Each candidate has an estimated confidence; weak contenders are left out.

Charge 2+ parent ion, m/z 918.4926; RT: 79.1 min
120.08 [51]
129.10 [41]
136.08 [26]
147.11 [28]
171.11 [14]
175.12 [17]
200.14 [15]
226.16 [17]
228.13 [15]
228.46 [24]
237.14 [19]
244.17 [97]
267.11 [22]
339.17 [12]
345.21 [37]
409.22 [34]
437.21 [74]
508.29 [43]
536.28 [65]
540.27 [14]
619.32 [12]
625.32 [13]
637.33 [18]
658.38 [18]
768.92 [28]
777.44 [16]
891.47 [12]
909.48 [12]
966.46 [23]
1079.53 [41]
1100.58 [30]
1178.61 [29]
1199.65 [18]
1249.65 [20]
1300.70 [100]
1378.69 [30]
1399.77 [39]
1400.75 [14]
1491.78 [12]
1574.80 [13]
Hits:
1. GLEHVTVDDLVAEITPK (prob. 99%)
Monoisotopic mass: 1834.9676 Da | Matched intensity: 83% | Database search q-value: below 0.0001 | Organism: Homo sapiens | Measured neutral mass: 1834.971 Da | Order not fixed by the main ion series: G1-L2
Labelled peaks:
120.08 [51] = unknown
129.10 [41] = y1-H2O
136.08 [26] = unknown
147.11 [28] = y1
171.11 [14] = b2
175.12 [17] = unknown
200.14 [15] = unknown
226.16 [17] = y2-H2O
228.13 [15] = unknown
228.46 [24] = unknown
237.14 [19] = HV internal
244.17 [97] = y2
267.11 [22] = EH internal
339.17 [12] = unknown
345.21 [37] = y3
409.22 [34] = a4
437.21 [74] = b4
508.29 [43] = a5
536.28 [65] = b5
540.27 [14] = b10++
619.32 [12] = b6-H2O
625.32 [13] = b12++
637.33 [18] = b6
658.38 [18] = y6
768.92 [28] = y14++
777.44 [16] = unknown
891.47 [12] = unknown
909.48 [12] = parent-H2O++
966.46 [23] = b9
1079.53 [41] = b10
1100.58 [30] = y10
1178.61 [29] = b11
1199.65 [18] = y11
1249.65 [20] = b12
1300.70 [100] = y12
1378.69 [30] = b13
1399.77 [39] = y13
1400.75 [14] = unknown
1491.78 [12] = b14
1574.80 [13] = b15-H2O

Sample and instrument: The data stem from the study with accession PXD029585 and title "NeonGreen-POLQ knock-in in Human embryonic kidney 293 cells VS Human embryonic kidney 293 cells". The sample was obtained from Homo sapiens. Sample conditions: strain: HEK-293T; material: nuclear extract; extract: mNeonGreen-Trap immunoprecipitation. The protease used was trypsin. Acquisition details: instrument Orbitrap Exploris 480, fragmentation HCD.